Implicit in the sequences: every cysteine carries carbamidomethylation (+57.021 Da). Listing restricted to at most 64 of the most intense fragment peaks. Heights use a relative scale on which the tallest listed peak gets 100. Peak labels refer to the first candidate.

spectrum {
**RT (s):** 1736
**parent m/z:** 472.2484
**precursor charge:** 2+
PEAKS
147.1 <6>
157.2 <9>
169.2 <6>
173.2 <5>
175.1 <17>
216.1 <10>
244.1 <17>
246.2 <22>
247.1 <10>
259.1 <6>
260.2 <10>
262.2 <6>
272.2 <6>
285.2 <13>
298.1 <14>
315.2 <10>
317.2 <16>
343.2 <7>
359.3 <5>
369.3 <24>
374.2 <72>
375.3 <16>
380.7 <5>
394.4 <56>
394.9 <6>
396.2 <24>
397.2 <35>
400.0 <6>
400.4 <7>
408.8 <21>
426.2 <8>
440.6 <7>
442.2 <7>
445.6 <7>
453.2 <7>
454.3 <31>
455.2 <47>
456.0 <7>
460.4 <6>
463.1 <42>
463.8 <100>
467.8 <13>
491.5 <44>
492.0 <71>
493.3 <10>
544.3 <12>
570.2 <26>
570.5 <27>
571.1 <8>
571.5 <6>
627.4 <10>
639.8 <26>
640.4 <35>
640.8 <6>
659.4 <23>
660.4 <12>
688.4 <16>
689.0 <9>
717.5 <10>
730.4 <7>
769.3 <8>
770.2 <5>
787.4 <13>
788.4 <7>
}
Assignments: [(157.2, "b2+"), (175.1, "y1+"), (246.2, "y2+"), (285.2, "b3+"), (317.2, "y3+"), (374.2, "y4+"), (375.3, "y4+ iso1"), (394.4, "y8++"), (453.2, "b5-H2O+"), (463.1, "parent-H2O++"), (544.3, "y6+"), (570.2, "b6+"), (627.4, "b7+"), (659.4, "y7+"), (660.4, "y7+ iso1"), (787.4, "y8+"), (788.4, "y8+ iso1")]
Candidates:
1) GVQDAVGAAR, probability 99%
Modified residues: none | Elemental formula: C38H66N14O14 | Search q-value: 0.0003

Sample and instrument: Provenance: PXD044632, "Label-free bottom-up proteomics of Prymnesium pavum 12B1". The specimen is from Prymnesium parvum. Sample details: strain: 12B1; material: lyophilized cell pellet; extract: tryptic peptides (urea/SDS lysate). Enzymatic digestion was performed using trypsin. Fragmentation by CID; spectra measured on Orbitrap Fusion. Expect fragment mass errors of up to 0.5 m/z.